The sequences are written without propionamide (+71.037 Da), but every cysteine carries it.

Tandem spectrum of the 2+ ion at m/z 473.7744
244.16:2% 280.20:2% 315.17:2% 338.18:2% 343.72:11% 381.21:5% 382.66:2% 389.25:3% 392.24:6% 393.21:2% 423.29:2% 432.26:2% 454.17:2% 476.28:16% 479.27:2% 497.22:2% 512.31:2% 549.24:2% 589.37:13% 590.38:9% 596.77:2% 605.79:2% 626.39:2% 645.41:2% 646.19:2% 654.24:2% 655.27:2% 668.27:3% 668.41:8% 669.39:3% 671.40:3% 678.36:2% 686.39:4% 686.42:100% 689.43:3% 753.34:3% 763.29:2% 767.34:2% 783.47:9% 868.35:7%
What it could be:
1) YPPLSTIR: almost certain, 99%
Calculated mass: 945.5284 Da | Intensity explained: 69% | Backbone bonds with an ion: 5 of 7 | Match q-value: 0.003 | Source protein: NADP-dependent malic enzyme, mitochondrial (ME3, Q16798) | Protein's organism: Homo sapiens
Fragment ions: 343.72 = y6^2+, 389.25 = y3, 392.24 = y7^2+, 476.28 = y4, 512.31 = int PLSTI, 589.37 = y5, 668.41 = y6-H2O, 669.39 = y6-NH3, 686.42 = y6, 783.47 = y7

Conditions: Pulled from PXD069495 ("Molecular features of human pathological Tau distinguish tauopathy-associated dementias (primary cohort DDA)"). In terms of species, the sample is from Homo sapiens. Conditions of this sample: material: cerebral cortex; clinical group: Alzheimer disease; extract: sarkosyl-insoluble fraction. Digested with trypsin. Analysis was carried out on timsTOF Pro.